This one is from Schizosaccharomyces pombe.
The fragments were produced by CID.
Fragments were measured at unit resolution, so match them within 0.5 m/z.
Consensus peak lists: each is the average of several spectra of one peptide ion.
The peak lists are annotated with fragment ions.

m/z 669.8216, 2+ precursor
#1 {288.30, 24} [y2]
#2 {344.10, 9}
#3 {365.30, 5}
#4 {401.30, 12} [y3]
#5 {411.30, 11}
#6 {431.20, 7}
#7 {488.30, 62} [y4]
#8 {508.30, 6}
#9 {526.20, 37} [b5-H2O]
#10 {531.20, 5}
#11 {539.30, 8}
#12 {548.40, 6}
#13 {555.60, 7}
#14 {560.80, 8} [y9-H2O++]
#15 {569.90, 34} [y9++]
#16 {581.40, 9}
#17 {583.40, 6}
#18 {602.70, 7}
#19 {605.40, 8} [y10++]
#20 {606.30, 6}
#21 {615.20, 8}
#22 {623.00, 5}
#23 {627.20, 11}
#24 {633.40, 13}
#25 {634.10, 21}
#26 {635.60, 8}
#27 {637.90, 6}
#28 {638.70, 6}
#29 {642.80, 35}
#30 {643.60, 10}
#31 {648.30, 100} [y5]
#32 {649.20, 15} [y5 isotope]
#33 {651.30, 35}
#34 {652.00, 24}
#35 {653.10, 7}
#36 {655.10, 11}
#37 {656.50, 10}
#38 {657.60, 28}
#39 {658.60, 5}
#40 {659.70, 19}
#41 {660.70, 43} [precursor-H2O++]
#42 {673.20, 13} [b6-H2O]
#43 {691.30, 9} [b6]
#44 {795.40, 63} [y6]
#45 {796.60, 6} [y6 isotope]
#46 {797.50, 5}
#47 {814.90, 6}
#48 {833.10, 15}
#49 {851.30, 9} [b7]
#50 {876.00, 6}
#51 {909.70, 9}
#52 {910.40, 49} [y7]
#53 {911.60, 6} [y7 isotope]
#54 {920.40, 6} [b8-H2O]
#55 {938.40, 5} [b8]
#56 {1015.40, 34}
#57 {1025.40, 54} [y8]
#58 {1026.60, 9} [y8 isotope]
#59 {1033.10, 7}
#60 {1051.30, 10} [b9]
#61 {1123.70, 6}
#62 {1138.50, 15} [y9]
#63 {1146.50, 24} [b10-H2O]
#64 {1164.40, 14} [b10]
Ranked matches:
1. EALDDFC(+57.02)SLLR 99%
Calculated mass: 1337.6286 Da; Explained intensity: 59%; Protein match: Pre-mRNA-processing protein prp40 (prp40, O14176); Position in protein: 328-338; Taxon: Schizosaccharomyces pombe; Residues the ladder does not order: none